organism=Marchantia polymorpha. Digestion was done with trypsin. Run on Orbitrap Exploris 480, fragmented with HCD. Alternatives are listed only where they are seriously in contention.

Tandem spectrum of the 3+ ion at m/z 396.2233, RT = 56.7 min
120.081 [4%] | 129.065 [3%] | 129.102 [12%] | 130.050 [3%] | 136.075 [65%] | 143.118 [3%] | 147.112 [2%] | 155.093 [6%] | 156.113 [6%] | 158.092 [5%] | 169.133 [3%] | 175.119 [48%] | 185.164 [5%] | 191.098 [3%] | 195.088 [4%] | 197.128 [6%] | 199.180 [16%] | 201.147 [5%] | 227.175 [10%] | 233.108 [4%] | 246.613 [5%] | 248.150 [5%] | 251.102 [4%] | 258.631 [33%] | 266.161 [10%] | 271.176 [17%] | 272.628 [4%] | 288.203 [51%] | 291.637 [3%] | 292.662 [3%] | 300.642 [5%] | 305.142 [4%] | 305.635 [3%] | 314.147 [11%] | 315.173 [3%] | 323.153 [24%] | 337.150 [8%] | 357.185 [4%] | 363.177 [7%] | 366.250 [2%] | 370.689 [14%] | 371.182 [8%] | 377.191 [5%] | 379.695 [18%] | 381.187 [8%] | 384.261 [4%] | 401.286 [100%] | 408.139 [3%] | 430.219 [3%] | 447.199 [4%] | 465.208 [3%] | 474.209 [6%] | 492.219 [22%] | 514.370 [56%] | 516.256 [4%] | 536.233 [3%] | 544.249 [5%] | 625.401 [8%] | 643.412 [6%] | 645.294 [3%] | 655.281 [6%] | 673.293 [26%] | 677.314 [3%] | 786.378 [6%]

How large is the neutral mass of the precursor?
First m/z − 1.00728, then × 3: 1185.648 Da.

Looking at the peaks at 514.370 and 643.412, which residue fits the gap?
Difference 129.042, in line with glutamate (E) (residue mass 129.043).

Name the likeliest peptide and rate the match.
HKDYEIIIR [secure, 99%]

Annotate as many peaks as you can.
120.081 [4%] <unknown> | 129.065 [3%] <unknown> | 129.102 [12%] <unknown> | 130.050 [3%] <unknown> | 136.075 [65%] <Y immonium> | 143.118 [3%] <unknown> | 147.112 [2%] <unknown> | 155.093 [6%] <unknown> | 156.113 [6%] <unknown> | 158.092 [5%] <y1-NH3> | 169.133 [3%] <unknown> | 175.119 [48%] <y1> | 185.164 [5%] <unknown> | 191.098 [3%] <b3++> | 195.088 [4%] <unknown> | 197.128 [6%] <unknown> | 199.180 [16%] <internal-II-CO> | 201.147 [5%] <y3++> | 227.175 [10%] <internal-II> | 233.108 [4%] <unknown> | 246.613 [5%] <unknown> | 248.150 [5%] <b2-H2O> | 251.102 [4%] <unknown> | 258.631 [33%] <unknown> | 266.161 [10%] <b2> | 271.176 [17%] <y2-NH3> | 272.628 [4%] <b4++> | 288.203 [51%] <y2> | 291.637 [3%] <unknown> | 292.662 [3%] <unknown> | 300.642 [5%] <unknown> | 305.142 [4%] <unknown> | 305.635 [3%] <unknown> | 314.147 [11%] <unknown> | 315.173 [3%] <unknown> | 323.153 [24%] <unknown> | 337.150 [8%] <b5++> | 357.185 [4%] <unknown> | 363.177 [7%] <b3-H2O> | 366.250 [2%] <unknown> | 370.689 [14%] <unknown> | 371.182 [8%] <unknown> | 377.191 [5%] <unknown> | 379.695 [18%] <unknown> | 381.187 [8%] <b3> | 384.261 [4%] <y3-NH3> | 401.286 [100%] <y3> | 408.139 [3%] <internal-DYE> | 430.219 [3%] <unknown> | 447.199 [4%] <unknown> | 465.208 [3%] <unknown> | 474.209 [6%] <unknown> | 492.219 [22%] <unknown> | 514.370 [56%] <y4> | 516.256 [4%] <a4> | 536.233 [3%] <internal-KDYE> | 544.249 [5%] <b4> | 625.401 [8%] <y5-H2O> | 643.412 [6%] <y5> | 645.294 [3%] <a5> | 655.281 [6%] <b5-H2O> | 673.293 [26%] <b5> | 677.314 [3%] <unknown> | 786.378 [6%] <b6>